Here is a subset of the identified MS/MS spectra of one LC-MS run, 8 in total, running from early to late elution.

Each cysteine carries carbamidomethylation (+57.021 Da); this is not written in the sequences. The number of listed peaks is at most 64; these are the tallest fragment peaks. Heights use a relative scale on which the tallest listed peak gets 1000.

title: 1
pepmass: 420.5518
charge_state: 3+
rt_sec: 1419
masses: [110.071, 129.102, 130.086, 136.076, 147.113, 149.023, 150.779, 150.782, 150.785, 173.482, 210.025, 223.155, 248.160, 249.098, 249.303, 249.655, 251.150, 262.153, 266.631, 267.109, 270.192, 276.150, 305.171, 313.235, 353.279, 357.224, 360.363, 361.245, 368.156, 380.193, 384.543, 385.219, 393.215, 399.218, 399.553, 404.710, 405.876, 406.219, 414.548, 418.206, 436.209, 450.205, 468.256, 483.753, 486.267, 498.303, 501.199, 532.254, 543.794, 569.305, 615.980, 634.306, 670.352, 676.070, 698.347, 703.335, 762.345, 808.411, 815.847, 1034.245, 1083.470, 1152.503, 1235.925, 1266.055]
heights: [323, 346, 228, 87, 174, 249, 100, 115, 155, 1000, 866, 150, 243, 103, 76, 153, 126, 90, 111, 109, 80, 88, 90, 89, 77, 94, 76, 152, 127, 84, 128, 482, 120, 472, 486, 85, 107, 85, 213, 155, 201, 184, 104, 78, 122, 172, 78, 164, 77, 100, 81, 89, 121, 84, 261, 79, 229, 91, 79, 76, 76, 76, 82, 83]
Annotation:
147.113	y1 +K
248.160	y2 +T
361.245	y3 +I
498.303	y4 +H
249.655	y4²⁺
270.192	b2 +RL
385.219	b3 +D
532.254	b4 +M[Oxidation]
266.631	b4²⁺
762.345	b6 +TE
450.205	b7²⁺ +H
129.102	y1-H2O
130.086	y1-NH3
305.171	y5-H2O²⁺
468.256	b4-CH4SO
569.305	b5-CH4SO
698.347	b6-CH4SO
357.224	a3
399.218	p-CH4SO³⁺
414.548	p-H2O³⁺
368.156	int TEH
380.193	int EHI
110.071	immonium H
399.553	p-CH4SO³⁺ iso1
Suggested sequence: RLDM[Oxidation]TEHITK (confident)
Explained intensity: 47% | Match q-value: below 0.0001 | Protein match: Porphobilinogen deaminase, chloroplastic (CHLRE_16g663900v5, A8JFB1) | Residues whose order the peaks leave open: R1-L2, T5-E6

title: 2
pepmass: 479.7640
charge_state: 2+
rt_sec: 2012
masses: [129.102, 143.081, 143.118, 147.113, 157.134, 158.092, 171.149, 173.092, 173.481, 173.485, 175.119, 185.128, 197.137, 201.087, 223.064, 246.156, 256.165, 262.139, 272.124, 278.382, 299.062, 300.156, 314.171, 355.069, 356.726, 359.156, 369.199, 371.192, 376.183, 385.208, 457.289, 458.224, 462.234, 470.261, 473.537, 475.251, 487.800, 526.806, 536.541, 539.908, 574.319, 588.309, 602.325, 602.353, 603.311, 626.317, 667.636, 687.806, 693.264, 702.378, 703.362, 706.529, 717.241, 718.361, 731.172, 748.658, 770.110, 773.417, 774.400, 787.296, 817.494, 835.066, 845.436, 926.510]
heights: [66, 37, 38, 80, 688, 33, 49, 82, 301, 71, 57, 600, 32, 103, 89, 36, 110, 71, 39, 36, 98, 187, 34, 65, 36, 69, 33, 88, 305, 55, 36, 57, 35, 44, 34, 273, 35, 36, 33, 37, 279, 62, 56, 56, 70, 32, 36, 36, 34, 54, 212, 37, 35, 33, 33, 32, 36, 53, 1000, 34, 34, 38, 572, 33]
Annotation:
147.113	y1 +K
262.139	y2 +D
376.183	y3 +N
475.251	y4 +V
574.319	y5 +V
703.362	y6 +E
774.400	y7 +A
845.436	y8 +A
185.128	b2 +IA
256.165	b3 +A
385.208	b4 +E
129.102	y1-H2O
359.156	y3-NH3
458.224	y4-NH3
157.134	a2
143.081	int AA
173.092	int AE-CO
201.087	int AE
272.124	int AAE
300.156	int AEV
371.192	int AAEV
Suggested sequence: IAAEVVNDK (confident)
Explained intensity: 70% | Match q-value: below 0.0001 | Protein match: Aspartate aminotransferase (CHLRE_02g097900v5, A8I263) | Residues whose order the peaks leave open: none

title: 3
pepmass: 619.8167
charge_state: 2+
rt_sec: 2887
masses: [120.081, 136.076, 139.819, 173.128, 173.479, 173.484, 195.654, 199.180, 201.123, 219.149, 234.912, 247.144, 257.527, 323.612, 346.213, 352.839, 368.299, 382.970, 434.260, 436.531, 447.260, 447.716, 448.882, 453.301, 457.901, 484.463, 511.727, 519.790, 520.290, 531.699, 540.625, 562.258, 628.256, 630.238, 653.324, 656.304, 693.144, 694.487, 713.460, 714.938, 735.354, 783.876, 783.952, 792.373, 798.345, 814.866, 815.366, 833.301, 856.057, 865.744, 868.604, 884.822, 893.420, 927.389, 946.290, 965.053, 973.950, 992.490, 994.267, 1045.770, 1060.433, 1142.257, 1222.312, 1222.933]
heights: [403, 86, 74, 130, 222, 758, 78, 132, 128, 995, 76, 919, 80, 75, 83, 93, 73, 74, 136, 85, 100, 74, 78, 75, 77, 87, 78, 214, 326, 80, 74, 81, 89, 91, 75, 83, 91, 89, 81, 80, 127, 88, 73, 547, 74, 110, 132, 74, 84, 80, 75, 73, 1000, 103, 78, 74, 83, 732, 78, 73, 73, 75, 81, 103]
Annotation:
434.260	y4
735.354	y7 +ADD
792.373	y8 +G
893.420	y9 +T
992.490	y10 +V
247.144	b2 +VF
346.213	b3 +V
447.260	b4 +T
219.149	a2
173.128	int VT-CO
201.123	int VT
120.081	immonium F
Suggested sequence: VFVTGADDSTVK (fairly confident)
Explained intensity: 49% | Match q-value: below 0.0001 | Protein match: Uncharacterized protein (CHLRE_06g255400v5, A0A2K3DMA3) | Residues whose order the peaks leave open: V1-F2, A6-D8, S9-K12

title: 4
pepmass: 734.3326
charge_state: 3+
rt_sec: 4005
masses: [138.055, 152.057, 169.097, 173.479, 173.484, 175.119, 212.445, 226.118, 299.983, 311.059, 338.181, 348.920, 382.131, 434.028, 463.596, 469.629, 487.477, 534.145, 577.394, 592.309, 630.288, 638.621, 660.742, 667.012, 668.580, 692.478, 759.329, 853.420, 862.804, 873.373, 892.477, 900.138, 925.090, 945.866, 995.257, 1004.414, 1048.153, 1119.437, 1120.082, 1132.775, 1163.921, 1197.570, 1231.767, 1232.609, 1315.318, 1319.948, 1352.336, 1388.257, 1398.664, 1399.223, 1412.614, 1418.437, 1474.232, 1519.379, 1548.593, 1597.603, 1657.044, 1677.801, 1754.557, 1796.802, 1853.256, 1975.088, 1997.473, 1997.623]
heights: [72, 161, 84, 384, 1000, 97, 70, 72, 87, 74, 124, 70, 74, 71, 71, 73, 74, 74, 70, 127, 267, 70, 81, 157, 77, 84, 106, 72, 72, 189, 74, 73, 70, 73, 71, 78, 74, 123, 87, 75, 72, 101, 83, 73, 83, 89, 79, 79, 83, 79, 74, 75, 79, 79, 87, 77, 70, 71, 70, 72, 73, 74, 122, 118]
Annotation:
175.119	y1 +R
338.181	y2 +Y
630.288	y4 +YE
759.329	y5 +E
873.373	y6 +N
1004.414	y7 +M
1119.437	y8 +D
1197.570	b11
Suggested sequence: VLQHSTSLDTDMNEYEYR (fairly confident)
Explained intensity: 16% | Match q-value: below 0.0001 | Protein match: Uncharacterized protein (CHLRE_02g085950v5, A0A2K3E0W8) | Residues whose order the peaks leave open: V1-T10, Y15-E16

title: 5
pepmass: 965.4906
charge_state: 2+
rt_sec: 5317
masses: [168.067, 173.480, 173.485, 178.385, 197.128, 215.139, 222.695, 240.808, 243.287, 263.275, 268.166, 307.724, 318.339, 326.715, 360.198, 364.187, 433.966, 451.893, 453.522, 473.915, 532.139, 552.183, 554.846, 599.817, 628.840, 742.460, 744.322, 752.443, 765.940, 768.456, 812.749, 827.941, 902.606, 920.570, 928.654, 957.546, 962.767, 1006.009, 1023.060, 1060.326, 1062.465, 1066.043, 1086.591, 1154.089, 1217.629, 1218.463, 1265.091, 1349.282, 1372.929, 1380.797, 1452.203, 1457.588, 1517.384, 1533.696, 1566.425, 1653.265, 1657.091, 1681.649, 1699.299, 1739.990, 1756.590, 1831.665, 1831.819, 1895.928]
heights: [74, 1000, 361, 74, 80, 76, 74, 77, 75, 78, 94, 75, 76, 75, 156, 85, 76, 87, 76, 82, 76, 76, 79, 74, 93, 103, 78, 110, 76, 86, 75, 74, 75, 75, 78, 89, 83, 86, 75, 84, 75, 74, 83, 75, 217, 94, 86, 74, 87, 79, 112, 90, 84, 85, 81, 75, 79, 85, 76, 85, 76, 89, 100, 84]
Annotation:
360.198	y3 +ANR
742.460	y7
957.546	y9 +SQ
1086.591	y10 +E
1217.629	y11 +M
215.139	a2
Suggested sequence: EIEGGNIMESQGILVANR (fairly confident)
Explained intensity: 11% | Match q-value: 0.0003 | Protein match: ATP phosphoribosyltransferase (CHLRE_09g410650v5, A0A2K3DFM2) | Residues whose order the peaks leave open: E1-I7, S10-Q11, G12-V15, A16-R18

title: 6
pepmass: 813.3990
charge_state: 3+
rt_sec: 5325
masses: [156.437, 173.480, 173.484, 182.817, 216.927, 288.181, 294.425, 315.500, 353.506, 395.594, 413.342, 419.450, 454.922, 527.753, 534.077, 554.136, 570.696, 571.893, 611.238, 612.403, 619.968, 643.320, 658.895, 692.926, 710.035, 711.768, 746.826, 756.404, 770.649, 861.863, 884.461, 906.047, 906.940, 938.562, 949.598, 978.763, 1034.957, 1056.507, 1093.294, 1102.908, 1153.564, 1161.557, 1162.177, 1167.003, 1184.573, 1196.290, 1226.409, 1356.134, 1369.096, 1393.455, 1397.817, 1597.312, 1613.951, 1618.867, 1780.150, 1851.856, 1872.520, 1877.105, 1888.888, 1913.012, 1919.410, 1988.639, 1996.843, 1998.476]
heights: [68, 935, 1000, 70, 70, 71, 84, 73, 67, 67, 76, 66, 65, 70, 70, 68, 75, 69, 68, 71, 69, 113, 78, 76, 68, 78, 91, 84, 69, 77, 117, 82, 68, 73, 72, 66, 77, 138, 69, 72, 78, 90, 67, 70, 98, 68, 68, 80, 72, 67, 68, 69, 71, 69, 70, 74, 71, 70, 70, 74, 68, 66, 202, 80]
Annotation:
643.320	y5
756.404	y6 +L
884.461	y8 +GA
1056.507	y10 +GD
1184.573	y11 +Q
527.753	b10²⁺
1153.564	b11 +V
Suggested sequence: VACGDTHTLVVTQGDGALYTFGR (fairly confident)
Explained intensity: 10% | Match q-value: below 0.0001 | Protein match: UV-B photoreceptor (CHLRE_05g230600v5, A0A141CN32) | Residues whose order the peaks leave open: V1-V10, G14-D15, G16-A17, Y19-R23

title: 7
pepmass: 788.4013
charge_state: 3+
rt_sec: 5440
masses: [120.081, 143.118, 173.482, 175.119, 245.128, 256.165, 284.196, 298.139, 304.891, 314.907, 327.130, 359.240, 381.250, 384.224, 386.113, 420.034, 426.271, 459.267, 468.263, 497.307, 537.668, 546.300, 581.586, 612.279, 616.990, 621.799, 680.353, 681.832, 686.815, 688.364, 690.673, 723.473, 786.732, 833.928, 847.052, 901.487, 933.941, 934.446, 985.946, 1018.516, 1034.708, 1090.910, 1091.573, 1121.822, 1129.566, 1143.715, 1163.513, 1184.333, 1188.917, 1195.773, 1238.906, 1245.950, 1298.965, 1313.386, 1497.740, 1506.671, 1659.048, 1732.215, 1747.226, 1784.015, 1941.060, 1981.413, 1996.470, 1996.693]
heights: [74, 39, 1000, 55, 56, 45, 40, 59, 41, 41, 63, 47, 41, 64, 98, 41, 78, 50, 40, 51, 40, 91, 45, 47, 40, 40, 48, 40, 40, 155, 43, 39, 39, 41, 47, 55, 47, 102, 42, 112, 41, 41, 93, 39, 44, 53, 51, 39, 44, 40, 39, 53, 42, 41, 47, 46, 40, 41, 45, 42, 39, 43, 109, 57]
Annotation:
175.119	y1 +R
459.267	y5
546.300	y6 +S
901.487	y10
1129.566	y12 +NN
933.941	y19²⁺
284.196	b3 +AVL
426.271	b5 +AA
497.307	b6 +A
143.118	a2
934.446	y19²⁺ iso1
Suggested sequence: AVLAAAPNDPAGWNNLGNASGGLGR (fairly confident)
Explained intensity: 15% | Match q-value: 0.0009 | Protein match: Uncharacterized protein (CHLRE_12g537550v5, A0A2K3D588) | Residues whose order the peaks leave open: A1-L3, P7-W13, L16-A19, G21-G24

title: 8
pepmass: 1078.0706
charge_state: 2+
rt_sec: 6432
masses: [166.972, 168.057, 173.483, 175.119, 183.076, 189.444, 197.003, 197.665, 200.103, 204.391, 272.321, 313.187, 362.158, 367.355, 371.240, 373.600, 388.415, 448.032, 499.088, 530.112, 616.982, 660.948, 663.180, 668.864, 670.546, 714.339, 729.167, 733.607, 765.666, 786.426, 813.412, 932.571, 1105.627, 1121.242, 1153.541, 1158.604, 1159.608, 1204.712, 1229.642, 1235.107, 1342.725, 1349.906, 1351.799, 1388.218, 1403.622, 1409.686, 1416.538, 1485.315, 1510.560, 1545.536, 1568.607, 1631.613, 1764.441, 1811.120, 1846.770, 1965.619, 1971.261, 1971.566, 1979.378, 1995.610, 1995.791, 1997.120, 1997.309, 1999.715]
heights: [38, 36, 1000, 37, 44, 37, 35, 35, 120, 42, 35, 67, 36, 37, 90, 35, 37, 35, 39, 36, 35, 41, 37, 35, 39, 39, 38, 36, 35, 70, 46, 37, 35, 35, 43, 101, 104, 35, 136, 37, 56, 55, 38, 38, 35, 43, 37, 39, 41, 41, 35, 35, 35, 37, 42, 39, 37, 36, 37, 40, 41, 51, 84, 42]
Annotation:
175.119	y1 +R
371.240	y3 +PV
786.426	y7
1158.604	y11
1229.642	y12 +A
1342.725	y13 +I
200.103	b2 +AQ
313.187	b3 +I
714.339	b8
813.412	b9 +V
183.076	b2-NH3
1159.608	y11 iso1
Suggested sequence: AQIASGGEVIAGPAFSAAWPVR (fairly confident)
Explained intensity: 23% | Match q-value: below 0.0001 | Protein match: Plant heme peroxidase family profile domain-containing protein (CHLRE_05g233900v5, A8JG56) | Residues whose order the peaks leave open: A1-Q2, A4-E8, G12-F15, S16-W19, P20-V21

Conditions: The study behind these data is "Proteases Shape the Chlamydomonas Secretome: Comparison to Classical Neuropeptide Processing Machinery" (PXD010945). Derived from Chlamydomonas reinhardtii. Sample conditions: material: soluble secretome of mating gametes; extract: SDS-PAGE gel slice, tryptic digest. Protein cleavage by trypsin. Fragmentation was carried out by HCD, with Orbitrap Fusion as the instrument.